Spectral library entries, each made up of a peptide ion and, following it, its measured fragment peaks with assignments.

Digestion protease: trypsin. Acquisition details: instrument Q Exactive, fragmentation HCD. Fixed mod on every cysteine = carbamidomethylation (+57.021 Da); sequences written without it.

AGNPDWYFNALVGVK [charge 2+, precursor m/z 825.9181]
120.08=100.0 immonium F; 129.07=11.7 b2; 129.10=62.2 y1-H2O; 130.07=15.1; 130.09=27.2 y1-NH3; 136.08=98.7 immonium Y
143.12=16.8; 147.11=45.3 y1; 159.09=50.4 immonium W; 167.08=10.4; 169.13=11.7; 171.11=19.8
173.13=12.5; 175.12=21.6; 183.11=9.6; 183.15=10.7; 185.09=18.9 PD-CO internal; 185.13=9.9 AL internal
185.16=17.2 LV-CO internal; 186.09=11.9 NA internal; 187.11=9.2; 187.14=14.3; 197.13=19.0; 199.18=11.5
200.14=12.4; 201.12=18.4; 204.13=14.7; 211.14=10.0; 212.10=16.0 NP internal; 213.09=52.5 PD internal
213.16=14.0 LV internal; 215.14=18.7; 216.10=9.3; 226.12=8.9; 227.10=16.5; 227.18=15.0
228.13=14.4; 229.12=10.8; 237.12=8.9; 242.15=16.1; 243.11=27.7 b3; 243.13=17.0
244.09=19.3; 246.18=9.9 y2; 249.12=9.3; 249.16=13.3; 270.14=9.0; 277.12=9.5
283.14=10.0; 293.08=10.8; 303.20=42.1 y3; 333.16=9.4 FNA internal; 357.18=9.4; 399.17=23.3 PDW internal
402.27=26.6 y4; 438.16=16.4 b5-NH3; 515.36=8.9 y5; 543.31=12.4; 586.39=11.7 y6; 700.43=16.9 y7
847.50=33.2 y8; 1010.57=32.4 y9; 1196.65=19.7 y10; 1312.67=10.9
ID confidence: almost certain

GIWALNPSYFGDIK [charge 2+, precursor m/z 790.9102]
110.07=14.0; 120.08=36.3 immonium F; 129.10=29.7 y1-H2O; 130.07=11.8; 130.09=9.9 y1-NH3; 132.08=5.3
136.08=36.8 immonium Y; 143.12=15.1 a2; 147.11=17.3 y1; 157.13=4.7 AL-CO internal; 159.09=100.0 immonium W; 167.08=5.0 PS-H2O internal
169.13=7.3; 171.11=12.2 b2; 175.12=10.8; 183.11=6.9; 183.15=7.8; 185.09=6.9 PS internal
185.13=5.6 AL internal; 185.16=4.9; 187.09=8.3; 187.14=4.9; 197.13=8.7; 199.11=4.7
199.18=5.9; 200.14=6.5 LN-CO internal; 201.12=11.4 DI-CO internal; 211.14=4.9; 212.10=8.1 NP internal; 213.16=4.5
215.14=5.1; 218.15=4.5; 226.12=6.3; 228.13=9.0 LN internal; 229.12=6.4 DI internal; 230.13=9.1 WA-CO internal
240.13=6.6; 242.15=5.1; 244.09=4.6; 258.12=24.7 WA internal; 260.20=17.0 y2; 299.17=5.7 ALN internal
310.21=4.5; 311.17=5.6; 320.12=6.6 FGD internal; 330.14=4.5 PSY-H2O internal; 348.15=6.1 PSY internal; 357.19=30.7 b3
371.21=4.6 IWA internal; 428.23=24.1 b4; 432.24=10.1 y4; 483.18=5.3 YFGD internal; 541.31=4.5 b5; 579.31=14.3 y5
603.36=5.8; 626.39=4.5; 649.26=5.7; 667.27=17.0 PSYFGD internal; 742.37=8.2 y6; 829.41=7.4 y7
926.46=48.3 y8; 1040.50=19.8 y9; 1153.59=10.6 y10; 1224.63=6.7 y11
ID confidence: almost certain

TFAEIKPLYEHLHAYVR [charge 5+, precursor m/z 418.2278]
147.11=8.5; 155.08=11.9; 158.10=6.6; 159.09=23.1; 170.06=6.2; 173.09=31.6 AE-CO internal
175.12=34.9 y1; 176.11=12.6; 177.10=8.2; 183.15=33.6 PL-CO internal; 191.12=27.1 FA-CO internal; 197.13=8.3
201.09=27.2 AE internal; 201.12=6.8; 202.11=6.9; 203.12=14.5; 207.11=7.4 AY-CO internal; 209.10=7.1 HA internal
211.14=22.2 PL internal; 215.14=13.7; 219.11=12.5 FA internal; 221.13=100.0 a2; 223.16=11.0 HL-CO internal; 231.11=10.9 b2-H2O
235.11=6.5 AY internal; 242.19=12.9 IK internal; 249.10=6.9 EH-H2O internal; 249.12=17.4 b2; 249.16=6.4; 251.15=16.7 HL internal
267.11=8.7 EH internal; 274.19=16.3 y2; 320.16=6.5 b3; 323.18=20.7 y5++; 348.15=7.2 FAE internal; 374.21=8.4 PLY internal
409.22=15.4; 430.17=9.9 YEH internal; 437.25=24.4 y3; 448.25=24.2 y7++; 466.58=20.8 y11+++; 503.25=9.8 PLYE internal
503.76=8.2 y8-H2O++; 508.29=46.1 y4; 509.62=6.9; 512.77=7.7 y8++; 583.98=10.9; 584.32=16.0
594.30=39.3 y9++; 613.67=10.1 y15+++; 614.00=12.6 y15+++ isotope; 640.31=10.0 PLYEH internal; 645.35=71.3 y5; 650.84=19.2 y10++
651.34=20.3 y10++ isotope; 699.37=76.7 y11++; 753.39=7.7 PLYEHL internal; 758.43=26.2 y6; 763.41=7.2 y12++; 763.92=7.4 y12++ isotope
895.49=20.7 y7; 1024.53=7.9 y8; 1187.59=7.1 y9; 1188.60=7.2 y9 isotope
ID confidence: almost certain

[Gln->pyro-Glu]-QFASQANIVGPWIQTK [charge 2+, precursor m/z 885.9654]
129.10=54.4 y1-H2O; 130.07=19.0; 130.09=24.1 y1-NH3; 136.08=78.1; 141.07=24.8 AS-H2O internal; 147.11=34.8 y1
155.08=26.4 GP internal; 159.08=22.3 AS internal; 159.09=36.1 immonium W; 169.06=17.9; 173.13=22.1; 175.12=30.3
183.15=24.6; 186.09=11.2 AN internal; 187.07=20.8; 198.09=33.6 SQ-H2O internal; 200.10=11.4 QA internal; 201.12=30.3
212.10=21.0; 216.10=54.0 SQ internal; 226.12=21.9; 228.13=27.8 NI internal; 231.11=12.7 a2; 233.16=21.9
235.11=12.5; 240.13=23.1; 248.16=34.8 y2; 256.14=22.1 PW-CO internal; 258.14=10.8; 259.11=12.7 b2
263.10=18.8; 270.11=12.2; 284.14=23.7 PW internal; 302.15=40.4 a3; 314.15=21.8 QAN internal; 330.14=77.4 b3
331.13=23.3; 341.16=36.9 GPW internal; 341.18=12.2; 355.16=11.1; 358.21=35.4 y3-H2O; 359.19=37.3 y3-NH3
376.22=44.4 y3; 383.16=47.0; 384.15=21.7; 387.19=22.7; 399.17=40.6 b4-H2O; 414.27=12.6
416.19=11.6; 417.18=37.1 b4; 454.25=21.6 GPWI internal; 489.30=27.9 y4; 527.23=32.0 b5-H2O; 545.24=31.4 b5
552.26=22.1; 616.27=54.5 b6; 772.43=38.7 y6; 829.46=100.0 y7; 843.40=45.3 b8; 867.41=11.3
928.53=58.1 y8; 1077.54=38.3; 1155.65=29.2 y10; 1227.68=11.4
ID confidence: almost certain

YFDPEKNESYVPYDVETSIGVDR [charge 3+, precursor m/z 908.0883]
187.11=6.7; 199.11=9.4 PE-CO internal; 200.14=6.8; 201.12=9.1 SI internal; 204.13=13.0; 212.10=8.1
213.09=8.2 DP internal; 223.11=7.5 SY-CO internal; 226.12=17.0; 227.10=14.3 PE internal; 228.10=7.9; 228.13=12.6
233.13=67.6 PY-CO internal; 239.11=7.6; 240.13=7.5; 244.09=10.4 NE internal; 244.17=8.2; 250.12=11.8
251.10=6.8 SY internal; 261.12=30.4 PY internal; 278.11=10.0; 283.14=47.5 a2; 290.15=15.0 y2; 311.14=19.9 b2
323.13=9.1; 351.20=9.4; 355.20=11.7 PEK internal; 376.15=94.0 PYD internal; 389.21=7.3 y3; 391.20=7.7
426.16=23.9 b3; 429.21=6.8 y4-NH3; 446.24=40.6 y4; 447.22=13.3 SYVP internal; 475.22=19.3 VPYD internal; 476.18=6.9
559.32=13.8 y5; 577.27=8.0; 604.26=15.3 PYDVE internal; 646.35=26.1 y6; 666.83=7.0 y12-H2O++; 675.83=28.3 y12++
685.32=9.7 PEKNES internal; 721.35=8.5; 747.40=54.1 y7; 751.35=11.2; 783.87=10.9; 848.38=19.4
858.43=9.0 y8-H2O; 876.44=53.1 y8; 930.43=7.2; 947.45=17.5; 975.51=35.2 y9; 1090.54=51.7 y10
1092.46=9.8 b9-H2O; 1107.01=7.1; 1110.47=16.6 b9; 1253.60=22.1 y11; 1273.53=17.0 b10; 1332.65=6.9 y12-H2O
1333.64=7.1; 1350.65=100.0 y12; 1372.61=18.2 b11; 1426.68=6.8
ID confidence: almost certain

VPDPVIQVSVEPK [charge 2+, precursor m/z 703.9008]
101.07=8.2 immonium Q; 102.06=6.8 immonium E; 104.05=12.6; 110.07=12.0; 120.08=15.8; 129.10=46.7 y1-H2O
130.06=5.3; 130.09=16.8 y1-NH3; 136.08=39.1; 141.10=6.6; 147.11=34.0 y1; 159.09=11.0
169.10=6.2 VS-H2O internal; 169.13=70.6 a2; 171.11=14.6; 173.13=7.3; 175.12=6.5; 185.09=25.0 PD-CO internal
186.12=12.6; 187.11=5.9 VS internal; 197.13=60.5 b2; 199.11=17.9; 201.12=7.4; 212.10=19.6
213.09=96.6 PD internal; 226.15=22.9 y2-H2O; 228.13=6.3 QV internal; 242.15=8.9 IQ internal; 244.17=100.0 y2; 246.09=8.1
294.14=6.7 b3-H2O; 301.19=6.0; 310.14=10.4 PDP internal; 310.21=13.3 PVI internal; 311.17=8.3; 312.15=50.3 b3
313.15=8.3; 341.22=5.3 VIQ internal; 355.20=22.6 y3-H2O; 373.21=7.4 y3; 381.21=8.4 a4; 384.22=6.5
409.21=25.1 b4; 438.27=11.7 PVIQ internal; 448.28=5.7; 480.28=5.5 a5; 508.28=8.3 b5; 522.29=9.2 PDPVI internal
537.34=10.6 PVIQV internal; 548.32=54.9 y10++; 559.31=20.8 y5; 650.35=5.5 PDPVIQ internal; 654.36=12.0 y12++; 658.38=15.6 y6
749.42=8.4 b7; 769.41=6.6 y7-NH3; 786.43=29.0 y7; 831.42=8.0; 852.48=7.5; 899.52=38.7 y8
994.49=11.5; 998.59=8.0 y9; 1095.64=35.0 y10; 1210.67=13.8 y11
ID confidence: almost certain